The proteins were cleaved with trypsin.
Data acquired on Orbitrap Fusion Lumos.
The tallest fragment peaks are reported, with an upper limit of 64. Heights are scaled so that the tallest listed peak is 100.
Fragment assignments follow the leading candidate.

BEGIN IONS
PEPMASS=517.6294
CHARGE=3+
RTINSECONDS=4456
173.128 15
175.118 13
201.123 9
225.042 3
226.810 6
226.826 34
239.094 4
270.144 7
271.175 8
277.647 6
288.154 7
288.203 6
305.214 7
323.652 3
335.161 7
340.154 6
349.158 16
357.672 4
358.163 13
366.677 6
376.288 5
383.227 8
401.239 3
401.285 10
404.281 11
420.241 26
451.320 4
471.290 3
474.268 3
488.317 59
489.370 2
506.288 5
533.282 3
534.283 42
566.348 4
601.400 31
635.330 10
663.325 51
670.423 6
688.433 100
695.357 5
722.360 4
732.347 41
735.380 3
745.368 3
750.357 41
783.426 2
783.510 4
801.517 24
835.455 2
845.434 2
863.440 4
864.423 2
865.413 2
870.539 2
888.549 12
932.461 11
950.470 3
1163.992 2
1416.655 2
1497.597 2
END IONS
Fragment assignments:
- y1, 175.118
- y2, 288.203
- y3, 401.285
- y4, 488.317
- y5, 601.400
- y6, 688.433
- y7, 801.517
- y8, 888.549
- b1, 420.241
- b2, 534.283
- b3, 663.325
- b4, 750.357
- b5, 863.440
- b6, 950.470
- y2-NH3, 271.175
- y4-NH3, 471.290
- y6-H2O, 670.423
- y7-H2O, 783.510
- y8-H2O, 870.539
- b4-H2O, 732.347
- b5-H2O, 845.434
- b6-H2O, 932.461
- a2, 506.288
- a3, 635.330
- a4, 722.360
- SL-CO internal, 173.128
- SL internal, 201.123
- SLS-H2O internal, 270.144
- SLS internal, 288.154
- SLSL internal, 401.239
- cleaved tag, 305.214
ID: [TMTpro]-DNESLSLSILR
Chance of being right: 0.99
Modified residues: a TMTpro tag on the N-terminus; Theoretical neutral mass: 1549.8636 Da; Explained intensity: 76%; Backbone bonds with an ion: 10 of 10; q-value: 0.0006; Observed mass: 1549.866 Da; Stretches of unproven order: none